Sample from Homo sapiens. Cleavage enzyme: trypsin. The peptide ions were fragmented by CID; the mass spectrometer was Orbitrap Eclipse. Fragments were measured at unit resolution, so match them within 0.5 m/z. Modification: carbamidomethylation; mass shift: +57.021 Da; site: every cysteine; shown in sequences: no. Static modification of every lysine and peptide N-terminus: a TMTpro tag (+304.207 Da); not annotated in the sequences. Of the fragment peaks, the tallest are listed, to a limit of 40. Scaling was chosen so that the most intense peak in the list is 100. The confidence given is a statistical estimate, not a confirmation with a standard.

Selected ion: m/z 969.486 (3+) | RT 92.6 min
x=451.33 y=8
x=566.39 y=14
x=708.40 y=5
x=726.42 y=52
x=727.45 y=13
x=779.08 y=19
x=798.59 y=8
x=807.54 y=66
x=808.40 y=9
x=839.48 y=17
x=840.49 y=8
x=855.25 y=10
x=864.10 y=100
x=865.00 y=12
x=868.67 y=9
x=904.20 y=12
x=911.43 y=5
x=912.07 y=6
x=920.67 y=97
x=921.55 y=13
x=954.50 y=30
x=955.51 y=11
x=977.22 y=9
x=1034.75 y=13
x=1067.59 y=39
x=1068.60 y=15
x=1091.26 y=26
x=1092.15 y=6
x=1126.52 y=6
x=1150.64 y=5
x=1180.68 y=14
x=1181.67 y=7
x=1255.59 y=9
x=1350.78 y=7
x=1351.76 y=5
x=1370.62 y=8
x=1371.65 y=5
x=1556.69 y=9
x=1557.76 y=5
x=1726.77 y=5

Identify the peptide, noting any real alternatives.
{"ATSEM(ox)NTAEDWGLILDICDK": 0.99}

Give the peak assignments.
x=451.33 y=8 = y1
x=566.39 y=14 = y2
x=708.40 y=5 = y3-18
x=726.42 y=52 = y3
x=727.45 y=13 = y3 iso1
x=779.08 y=19 = b11^2+
x=798.59 y=8 = b12-18^2+
x=807.54 y=66 = b12^2+
x=808.40 y=9 = n/a
x=839.48 y=17 = y4
x=840.49 y=8 = n/a
x=855.25 y=10 = n/a
x=864.10 y=100 = b13^2+
x=865.00 y=12 = n/a
x=868.67 y=9 = n/a
x=904.20 y=12 = n/a
x=911.43 y=5 = b14-18^2+
x=912.07 y=6 = n/a
x=920.67 y=97 = b14^2+
x=921.55 y=13 = n/a
x=954.50 y=30 = y5 or b6
x=955.51 y=11 = n/a
x=977.22 y=9 = y14^2+ or b15^2+
x=1034.75 y=13 = b16^2+
x=1067.59 y=39 = y6
x=1068.60 y=15 = y6 iso1
x=1091.26 y=26 = b17^2+
x=1092.15 y=6 = n/a
x=1126.52 y=6 = b8
x=1150.64 y=5 = n/a
x=1180.68 y=14 = y7
x=1181.67 y=7 = y7 iso1
x=1255.59 y=9 = b9
x=1350.78 y=7 = y9
x=1351.76 y=5 = y9 iso1
x=1370.62 y=8 = b10
x=1371.65 y=5 = b10 iso1
x=1556.69 y=9 = b11
x=1557.76 y=5 = b11 iso1
x=1726.77 y=5 = b13

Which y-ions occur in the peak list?
y1, y2, y3, y4, y6, y7 and y9.

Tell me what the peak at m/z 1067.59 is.
For m/z 1067.59, the assignment is y6: the last 6 residues (LDICDK), charge 1+.

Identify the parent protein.
Signal transducing adapter molecule 1 (STAM, Q92783), residues 16 to 35.

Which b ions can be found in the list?
b8, b9, b10, b11, b12, b13, b14, b16 and b17.